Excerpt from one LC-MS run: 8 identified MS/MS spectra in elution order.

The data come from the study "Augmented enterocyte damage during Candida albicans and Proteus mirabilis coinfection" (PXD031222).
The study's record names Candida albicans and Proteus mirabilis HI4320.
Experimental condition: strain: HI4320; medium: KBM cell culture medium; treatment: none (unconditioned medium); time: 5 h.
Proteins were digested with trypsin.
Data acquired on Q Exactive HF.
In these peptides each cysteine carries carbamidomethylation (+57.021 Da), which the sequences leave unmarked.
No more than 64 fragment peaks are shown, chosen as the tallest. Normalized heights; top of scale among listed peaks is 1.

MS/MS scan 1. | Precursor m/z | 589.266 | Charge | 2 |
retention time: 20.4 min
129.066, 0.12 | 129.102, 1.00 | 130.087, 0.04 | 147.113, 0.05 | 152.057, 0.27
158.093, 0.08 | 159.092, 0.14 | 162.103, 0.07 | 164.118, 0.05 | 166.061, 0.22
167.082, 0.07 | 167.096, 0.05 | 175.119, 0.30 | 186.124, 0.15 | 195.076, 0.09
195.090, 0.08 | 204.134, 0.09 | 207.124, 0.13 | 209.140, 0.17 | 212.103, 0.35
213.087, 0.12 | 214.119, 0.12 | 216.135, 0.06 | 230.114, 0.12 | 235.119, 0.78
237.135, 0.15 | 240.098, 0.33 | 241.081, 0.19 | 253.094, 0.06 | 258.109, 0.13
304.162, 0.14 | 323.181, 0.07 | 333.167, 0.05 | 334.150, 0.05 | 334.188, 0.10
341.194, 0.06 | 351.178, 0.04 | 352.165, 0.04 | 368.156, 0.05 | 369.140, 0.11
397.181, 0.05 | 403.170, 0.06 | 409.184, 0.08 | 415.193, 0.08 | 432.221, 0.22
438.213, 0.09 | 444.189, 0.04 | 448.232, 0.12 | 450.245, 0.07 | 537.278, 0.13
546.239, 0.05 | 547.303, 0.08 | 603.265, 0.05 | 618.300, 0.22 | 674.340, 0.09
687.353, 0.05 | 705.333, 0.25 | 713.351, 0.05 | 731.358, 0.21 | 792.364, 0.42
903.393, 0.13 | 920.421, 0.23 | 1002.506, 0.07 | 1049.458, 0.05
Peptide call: QEQSSWQER, 0.99
Peak annotations:
y6: 792.364
b2-H2O: 240.098
y1: 175.119
y5: 705.333
y7: 920.421
y3: 432.221
y4: 618.300
b2-NH3: 241.081
immonium W: 159.092
y2: 304.162
b2: 258.109
y7-NH3: 903.393
a2: 230.114
b3-NH3: 369.140
y3-NH3: 415.193
y1-NH3: 158.093
b3-H2O: 368.156
y8: 1049.458
int WQE: 444.189

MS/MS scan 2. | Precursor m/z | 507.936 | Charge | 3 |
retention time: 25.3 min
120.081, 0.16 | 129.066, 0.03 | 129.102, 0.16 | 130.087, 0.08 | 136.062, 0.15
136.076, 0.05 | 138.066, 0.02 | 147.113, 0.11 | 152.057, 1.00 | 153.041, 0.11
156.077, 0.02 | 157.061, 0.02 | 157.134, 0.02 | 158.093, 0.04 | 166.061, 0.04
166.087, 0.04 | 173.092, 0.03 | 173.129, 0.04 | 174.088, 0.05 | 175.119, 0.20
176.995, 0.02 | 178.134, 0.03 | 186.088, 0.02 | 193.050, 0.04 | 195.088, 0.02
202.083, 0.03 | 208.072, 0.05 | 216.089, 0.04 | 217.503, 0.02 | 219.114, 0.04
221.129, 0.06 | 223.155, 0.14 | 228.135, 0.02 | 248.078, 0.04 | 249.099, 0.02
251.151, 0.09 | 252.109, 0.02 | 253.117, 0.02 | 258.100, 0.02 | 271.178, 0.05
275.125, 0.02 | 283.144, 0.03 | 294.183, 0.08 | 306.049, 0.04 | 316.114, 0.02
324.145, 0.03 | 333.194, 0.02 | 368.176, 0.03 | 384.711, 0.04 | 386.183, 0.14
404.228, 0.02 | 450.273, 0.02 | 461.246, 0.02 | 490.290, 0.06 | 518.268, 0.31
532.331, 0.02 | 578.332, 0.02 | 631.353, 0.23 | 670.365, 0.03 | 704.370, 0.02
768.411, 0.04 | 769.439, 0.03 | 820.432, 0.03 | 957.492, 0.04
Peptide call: NSLIHHNQQGVFK, 0.90
Peak annotations:
y1-H2O: 129.102
immonium F: 120.081
y1: 147.113
y1-NH3: 130.087
y2: 294.183
a2: 174.088
y8: 957.492
y7: 820.432
b2: 202.083
y4: 450.273
y5: 578.332
Probably co-isolated: TFHIGGAASR/2 at m/z 508.77, with y1 175.119, b3 386.183, y4 404.228, y5 461.246, y6 518.268, y7 631.353, y8 768.411

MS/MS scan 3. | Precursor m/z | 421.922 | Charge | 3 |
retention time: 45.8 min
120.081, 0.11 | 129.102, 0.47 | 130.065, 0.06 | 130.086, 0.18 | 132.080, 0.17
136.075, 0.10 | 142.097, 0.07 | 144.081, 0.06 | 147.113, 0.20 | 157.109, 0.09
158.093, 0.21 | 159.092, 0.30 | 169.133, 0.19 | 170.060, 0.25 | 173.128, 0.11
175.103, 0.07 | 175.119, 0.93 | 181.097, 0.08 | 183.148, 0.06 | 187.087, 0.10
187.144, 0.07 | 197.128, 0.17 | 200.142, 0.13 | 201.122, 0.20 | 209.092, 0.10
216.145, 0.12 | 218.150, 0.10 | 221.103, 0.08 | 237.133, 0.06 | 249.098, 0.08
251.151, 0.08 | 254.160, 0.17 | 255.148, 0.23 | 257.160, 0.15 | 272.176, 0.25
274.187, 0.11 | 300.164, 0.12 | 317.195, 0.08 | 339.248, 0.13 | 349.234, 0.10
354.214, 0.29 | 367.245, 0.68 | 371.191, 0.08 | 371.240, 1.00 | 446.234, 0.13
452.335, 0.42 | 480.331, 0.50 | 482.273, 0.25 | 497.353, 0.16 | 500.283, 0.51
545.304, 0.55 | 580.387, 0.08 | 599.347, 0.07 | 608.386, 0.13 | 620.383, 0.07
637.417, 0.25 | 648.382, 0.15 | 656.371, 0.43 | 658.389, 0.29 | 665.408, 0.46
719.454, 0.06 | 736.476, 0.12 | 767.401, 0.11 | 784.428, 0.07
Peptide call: RPLLQGVEPVR, 0.99
Peak annotations:
y3: 371.240
y1: 175.119
b3: 367.245
y4: 500.283
b4: 480.331
b6: 665.408
y6: 656.371
a4: 452.335
y3-NH3: 354.214
y4-H2O: 482.273
a6: 637.417
y1-NH3: 158.093
int PV-CO: 169.133
b2: 254.160
int PV: 197.128
y2-NH3: 257.160
b6-NH3: 648.382
a3: 339.248
b5: 608.386
y2: 274.187
y7-NH3: 767.401
b3-H2O: 349.234
y1-H2O: 157.109
y7: 784.428
y5: 599.347
b2-NH3: 237.133
Probably co-isolated: WIVEAAR/2 at m/z 422.74, with y3 317.195, y4 446.234, y5 545.304, y6 658.389

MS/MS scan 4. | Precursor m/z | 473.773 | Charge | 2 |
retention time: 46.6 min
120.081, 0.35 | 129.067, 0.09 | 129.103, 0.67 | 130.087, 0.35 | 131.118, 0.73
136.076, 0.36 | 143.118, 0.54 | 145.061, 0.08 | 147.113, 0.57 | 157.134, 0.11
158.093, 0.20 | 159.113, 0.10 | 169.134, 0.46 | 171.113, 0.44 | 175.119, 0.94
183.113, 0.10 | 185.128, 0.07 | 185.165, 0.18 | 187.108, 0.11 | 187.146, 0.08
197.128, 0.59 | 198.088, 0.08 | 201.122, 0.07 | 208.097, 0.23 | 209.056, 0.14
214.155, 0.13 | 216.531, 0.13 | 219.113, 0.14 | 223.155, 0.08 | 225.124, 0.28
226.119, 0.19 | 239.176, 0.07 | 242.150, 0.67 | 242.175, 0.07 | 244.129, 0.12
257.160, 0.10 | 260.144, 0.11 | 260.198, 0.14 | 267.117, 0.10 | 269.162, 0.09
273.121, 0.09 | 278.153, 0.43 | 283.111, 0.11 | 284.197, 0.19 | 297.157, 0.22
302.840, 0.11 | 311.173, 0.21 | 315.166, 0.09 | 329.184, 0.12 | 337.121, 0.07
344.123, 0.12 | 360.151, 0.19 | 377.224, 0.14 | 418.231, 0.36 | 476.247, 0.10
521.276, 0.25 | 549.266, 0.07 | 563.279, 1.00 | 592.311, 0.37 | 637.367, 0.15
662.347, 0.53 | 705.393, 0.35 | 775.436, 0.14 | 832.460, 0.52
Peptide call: LQIAGSVMK, 0.99
Peak annotations:
y1-H2O: 129.103
b2: 242.150
y1: 147.113
y2: 278.153
y6: 592.311
y1-NH3: 130.087
y7: 705.393
b2-NH3: 225.124
y5: 521.276
int GSV-H2O: 226.119
y3: 377.224
a2: 214.155
int IAGS: 329.184
int GSV: 244.129
y2-H2O: 260.144
int AGSV: 315.166

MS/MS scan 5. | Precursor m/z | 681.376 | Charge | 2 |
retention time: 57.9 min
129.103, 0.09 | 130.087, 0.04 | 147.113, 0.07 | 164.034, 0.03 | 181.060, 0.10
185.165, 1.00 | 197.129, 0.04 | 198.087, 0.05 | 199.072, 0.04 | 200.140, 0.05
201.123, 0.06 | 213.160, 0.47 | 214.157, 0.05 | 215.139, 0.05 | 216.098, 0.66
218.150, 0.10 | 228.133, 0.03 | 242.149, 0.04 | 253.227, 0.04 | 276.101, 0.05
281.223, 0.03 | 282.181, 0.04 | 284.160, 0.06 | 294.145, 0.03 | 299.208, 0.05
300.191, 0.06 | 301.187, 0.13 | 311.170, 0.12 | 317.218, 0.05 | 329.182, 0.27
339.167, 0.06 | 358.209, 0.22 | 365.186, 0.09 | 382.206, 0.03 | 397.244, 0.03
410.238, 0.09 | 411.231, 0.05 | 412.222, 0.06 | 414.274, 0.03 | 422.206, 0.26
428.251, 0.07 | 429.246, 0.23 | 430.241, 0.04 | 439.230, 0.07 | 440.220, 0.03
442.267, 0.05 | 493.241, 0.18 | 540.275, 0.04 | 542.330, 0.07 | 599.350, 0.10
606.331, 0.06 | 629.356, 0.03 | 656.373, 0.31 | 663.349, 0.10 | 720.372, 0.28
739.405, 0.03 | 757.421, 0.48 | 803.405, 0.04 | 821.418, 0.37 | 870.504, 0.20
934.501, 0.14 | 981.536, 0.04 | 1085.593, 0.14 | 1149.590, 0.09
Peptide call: VISQLTGGLAGM[+15.9949]AK, 0.99
Peak annotations:
a2: 185.165
int SQ: 216.098
y9-CH4SO: 757.421
b2: 213.160
y9: 821.418
y8-CH4SO: 656.373
y8: 720.372
int ISQ: 329.182
y4: 422.206
y5-CH4SO: 429.246
y4-CH4SO: 358.209
y10-CH4SO: 870.504
y5: 493.241
y12-CH4SO: 1085.593
y10: 934.501
y3-CH4SO: 301.187
int ISQ-H2O: 311.170
y2: 218.150
y7: 663.349
y7-CH4SO: 599.350
y1-H2O: 129.103
b4-H2O: 410.238
y12: 1149.590
y3: 365.186
b4: 428.251
y6-CH4SO: 542.330
y1: 147.113
y6: 606.331
y2-NH3: 201.123
b3: 300.191
int QL-CO: 214.157
int SQ-H2O: 198.087
int LT: 215.139
int AGM[+15.9949]: 276.101
int ISQL: 442.267
y2-H2O: 200.140
int LT-H2O: 197.129
y1-NH3: 130.087
int QL: 242.149
b3-H2O: 282.181
y9-H2O: 803.405
b8-NH3: 739.405
int GGL: 228.133

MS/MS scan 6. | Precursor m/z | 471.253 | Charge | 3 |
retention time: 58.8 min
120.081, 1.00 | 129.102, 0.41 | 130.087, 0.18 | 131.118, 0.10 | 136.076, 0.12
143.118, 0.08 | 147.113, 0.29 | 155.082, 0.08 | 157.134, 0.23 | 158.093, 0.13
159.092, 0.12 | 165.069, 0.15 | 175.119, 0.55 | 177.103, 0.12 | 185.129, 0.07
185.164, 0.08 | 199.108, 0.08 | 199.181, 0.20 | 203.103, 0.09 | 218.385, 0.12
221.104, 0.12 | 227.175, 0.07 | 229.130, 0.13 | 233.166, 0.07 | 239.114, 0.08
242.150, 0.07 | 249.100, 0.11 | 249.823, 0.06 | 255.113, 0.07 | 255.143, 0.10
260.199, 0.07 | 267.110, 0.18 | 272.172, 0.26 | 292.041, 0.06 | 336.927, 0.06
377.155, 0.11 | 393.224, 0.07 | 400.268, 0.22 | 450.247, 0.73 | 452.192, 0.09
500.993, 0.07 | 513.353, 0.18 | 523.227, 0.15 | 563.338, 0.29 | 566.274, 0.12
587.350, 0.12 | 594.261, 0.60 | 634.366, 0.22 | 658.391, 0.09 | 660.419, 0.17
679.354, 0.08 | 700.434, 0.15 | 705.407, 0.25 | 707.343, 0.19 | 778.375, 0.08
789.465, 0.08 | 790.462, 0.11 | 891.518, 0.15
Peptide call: HEQGAAIAAIGFAR, 0.99
Peak annotations:
immonium F: 120.081
y4: 450.247
b6: 594.261
y1: 175.119
y5: 563.338
y7: 705.407
int AI-CO: 157.134
y6: 634.366
b7: 707.343
b2: 267.110
b5: 523.227
y1-NH3: 158.093
y2-NH3: 229.130
b2-H2O: 249.100
b3-H2O: 377.155
b4: 452.192
a2: 239.114
b8: 778.375
a7: 679.354
int AI: 185.129
int AIG: 242.150
y3: 393.224
Probably co-isolated: M[+15.9949]QGSVTEFLKPR/3 at m/z 470.25, with y2 272.172, y3 400.268, y4 513.353, y5 660.419, y6 789.465

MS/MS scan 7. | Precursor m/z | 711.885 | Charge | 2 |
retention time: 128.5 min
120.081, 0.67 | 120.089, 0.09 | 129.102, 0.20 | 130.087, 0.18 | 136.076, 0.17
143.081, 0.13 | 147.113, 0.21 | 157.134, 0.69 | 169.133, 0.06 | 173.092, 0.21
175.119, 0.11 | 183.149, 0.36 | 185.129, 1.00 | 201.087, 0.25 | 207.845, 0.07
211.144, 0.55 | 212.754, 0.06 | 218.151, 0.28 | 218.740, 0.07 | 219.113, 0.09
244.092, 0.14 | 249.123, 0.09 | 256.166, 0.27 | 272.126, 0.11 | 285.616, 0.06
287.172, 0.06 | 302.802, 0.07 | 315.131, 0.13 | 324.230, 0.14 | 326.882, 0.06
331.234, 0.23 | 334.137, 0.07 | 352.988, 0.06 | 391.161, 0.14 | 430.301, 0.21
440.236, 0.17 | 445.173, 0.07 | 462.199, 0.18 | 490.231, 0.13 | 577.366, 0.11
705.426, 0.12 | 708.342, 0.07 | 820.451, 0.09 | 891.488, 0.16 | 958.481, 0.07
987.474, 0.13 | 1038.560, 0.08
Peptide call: LAAEFADQFVLAK, 0.99
Peak annotations:
b2: 185.129
a2: 157.134
immonium F: 120.081
y2: 218.151
b3: 256.166
int AE: 201.087
y3: 331.234
y1: 147.113
y4: 430.301
int AE-CO: 173.092
y1-H2O: 129.102
int FADQ: 462.199
y1-NH3: 130.087
y8: 891.488
int DQF: 391.161
int DQ: 244.092
int ADQ: 315.131
int AA: 143.081
int DQFV: 490.231
y6: 705.426
int AAE: 272.126
y5: 577.366
int FA: 219.113
y7: 820.451
y9: 1038.560
int FAD: 334.137

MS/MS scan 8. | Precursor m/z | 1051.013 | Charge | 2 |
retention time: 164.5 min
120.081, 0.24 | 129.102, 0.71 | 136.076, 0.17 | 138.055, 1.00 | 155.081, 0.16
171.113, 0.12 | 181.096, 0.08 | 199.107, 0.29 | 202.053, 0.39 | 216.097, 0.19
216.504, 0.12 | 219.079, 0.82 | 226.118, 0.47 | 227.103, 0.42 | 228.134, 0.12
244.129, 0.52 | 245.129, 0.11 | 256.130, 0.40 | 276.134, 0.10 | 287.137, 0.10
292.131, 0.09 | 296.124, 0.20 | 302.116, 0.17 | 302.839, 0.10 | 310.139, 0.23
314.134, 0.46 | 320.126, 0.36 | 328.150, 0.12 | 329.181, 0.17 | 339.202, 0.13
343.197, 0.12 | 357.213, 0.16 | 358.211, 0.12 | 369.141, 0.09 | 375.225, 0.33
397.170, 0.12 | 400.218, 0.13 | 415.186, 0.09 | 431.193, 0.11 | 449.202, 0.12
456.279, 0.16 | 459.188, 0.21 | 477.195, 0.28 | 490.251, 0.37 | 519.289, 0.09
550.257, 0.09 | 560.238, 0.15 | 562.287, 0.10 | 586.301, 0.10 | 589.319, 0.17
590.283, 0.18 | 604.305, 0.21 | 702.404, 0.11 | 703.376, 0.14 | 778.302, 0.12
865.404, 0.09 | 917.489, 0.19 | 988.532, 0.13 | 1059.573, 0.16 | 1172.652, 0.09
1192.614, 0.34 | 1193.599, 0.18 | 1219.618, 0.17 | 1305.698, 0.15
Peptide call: AM[+15.9949]TPESYIGFASQLVDKLD, 0.99
Peak annotations:
b2: 219.079
int PES: 314.134
b3-CH4SO: 256.130
y4: 490.251
b3: 320.126
y11: 1192.614
y3: 375.225
int PESY: 477.195
immonium F: 120.081
int TPE-H2O: 310.139
int PES-H2O: 296.124
y8: 917.489
int PESYI: 590.283
y5: 589.319
immonium Y: 136.076
int SQL: 329.181
b3-H2O: 302.116
y3-H2O: 357.213
b2-CH4SO: 155.081
int LVDK: 456.279
y12: 1305.698
y9: 988.532
int ASQL: 400.218
int TPE: 328.150
b7-H2O: 778.302
int VDK: 343.197
y6: 702.404
int ASQ: 287.137
int GFA: 276.134
a3: 292.131